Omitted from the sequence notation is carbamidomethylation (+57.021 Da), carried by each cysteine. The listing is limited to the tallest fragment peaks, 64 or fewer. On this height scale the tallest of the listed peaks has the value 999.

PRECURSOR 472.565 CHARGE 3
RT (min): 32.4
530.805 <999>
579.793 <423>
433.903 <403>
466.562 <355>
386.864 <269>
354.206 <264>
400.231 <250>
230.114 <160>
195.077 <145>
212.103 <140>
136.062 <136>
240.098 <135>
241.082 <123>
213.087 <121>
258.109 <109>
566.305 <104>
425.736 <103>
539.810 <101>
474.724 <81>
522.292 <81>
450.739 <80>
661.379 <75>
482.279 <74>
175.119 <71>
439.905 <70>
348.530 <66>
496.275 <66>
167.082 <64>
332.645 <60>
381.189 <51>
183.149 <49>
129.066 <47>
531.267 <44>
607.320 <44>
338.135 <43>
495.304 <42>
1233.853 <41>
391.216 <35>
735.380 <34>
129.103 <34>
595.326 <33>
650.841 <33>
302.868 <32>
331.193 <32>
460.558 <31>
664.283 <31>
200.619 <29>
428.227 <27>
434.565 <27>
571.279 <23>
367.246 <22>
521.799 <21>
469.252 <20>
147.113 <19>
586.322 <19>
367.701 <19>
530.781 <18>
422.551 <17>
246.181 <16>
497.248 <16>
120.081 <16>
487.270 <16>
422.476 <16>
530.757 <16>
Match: QEPLRQPS(ph)PQR
Confidence in the match: very strong, 99%
Formula: C56H95N20O21P
Calculated mass: 1414.6718 Da
Backbone bonds with an ion: 6 of 10
Stretches of unproven order: Q1-E2, R5-Q6, P7-S8, P9-Q10
What each peak is: 175.119 is y1+, 400.231 is y3+, 200.619 is y3++, 664.283 is y5+, 332.645 is y5++, 474.724 is y7++, 531.267 is y8++, 579.793 is y9++, 386.864 is y9+++, 258.109 is b2+, 469.252 is y4-H3PO4+, 566.305 is y5-H3PO4+, 425.736 is y7-H3PO4++, 482.279 is y8-H3PO4++, 530.805 is y9-H3PO4++, 571.279 is y9-NH3++, 595.326 is y10-H3PO4++, 240.098 is b2-H2O+, 241.082 is b2-NH3+, 338.135 is b3-NH3+, 607.320 is b5-NH3+, 735.380 is b6-NH3+, 367.701 is b6-H2O++, 230.114 is a2+, 439.905 is p-H3PO4+++, 466.562 is p-H2O+++, 367.246 is int. PLR, 495.304 is int. PLRQ

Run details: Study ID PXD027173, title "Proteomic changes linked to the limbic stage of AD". The biological source of the sample is Homo sapiens. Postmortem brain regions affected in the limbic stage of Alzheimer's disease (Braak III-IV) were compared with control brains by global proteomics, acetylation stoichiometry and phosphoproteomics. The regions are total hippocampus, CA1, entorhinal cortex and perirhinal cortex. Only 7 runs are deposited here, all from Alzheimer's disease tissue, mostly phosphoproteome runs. The sample: material: brain tissue, entorhinal cortex; clinical group: Alzheimer's disease (Braak stage III-IV); extract: Fe(III)-IMAC phosphopeptide enrichment. Protein digestion was performed with trypsin. Instrument: Q Exactive HF (fragmentation by HCD).